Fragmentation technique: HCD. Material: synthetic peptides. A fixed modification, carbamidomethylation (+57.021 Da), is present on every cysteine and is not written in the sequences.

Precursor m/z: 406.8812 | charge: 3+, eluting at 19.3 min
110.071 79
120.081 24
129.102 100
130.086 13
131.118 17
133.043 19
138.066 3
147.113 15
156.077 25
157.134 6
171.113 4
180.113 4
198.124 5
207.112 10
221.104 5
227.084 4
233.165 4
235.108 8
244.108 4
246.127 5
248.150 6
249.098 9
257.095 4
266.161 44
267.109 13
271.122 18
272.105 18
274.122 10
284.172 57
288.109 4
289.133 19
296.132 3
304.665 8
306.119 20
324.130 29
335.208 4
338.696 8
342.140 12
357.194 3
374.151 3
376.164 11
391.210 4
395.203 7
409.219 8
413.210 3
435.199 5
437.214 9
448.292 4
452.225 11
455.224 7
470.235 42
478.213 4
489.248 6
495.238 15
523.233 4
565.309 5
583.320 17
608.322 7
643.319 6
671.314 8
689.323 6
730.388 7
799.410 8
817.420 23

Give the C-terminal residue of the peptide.
K, that is, lysine.

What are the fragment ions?
y1 +K	147.11
y2 +H	284.17
y3^2+ +E	207.11
y4 +G	470.24
y5 +L	583.32
y6 +F	730.39
y7 +S	817.42
b2 +LC	274.12
b4 +KS	489.25
y1-H2O	129.10
y1-NH3	130.09
y2-H2O	266.16
y3-H2O	395.20
y4-H2O	452.23
y5-H2O	565.31
y7-H2O	799.41
a2	246.13
GEH-H2O internal	306.12
GEH internal	324.13
CKS internal	376.16
LGEH internal	437.21
CKSF internal	523.23
imm H	110.07
imm F	120.08
imm C(cam)	133.04

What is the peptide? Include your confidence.
LCKSFLGEHK 99%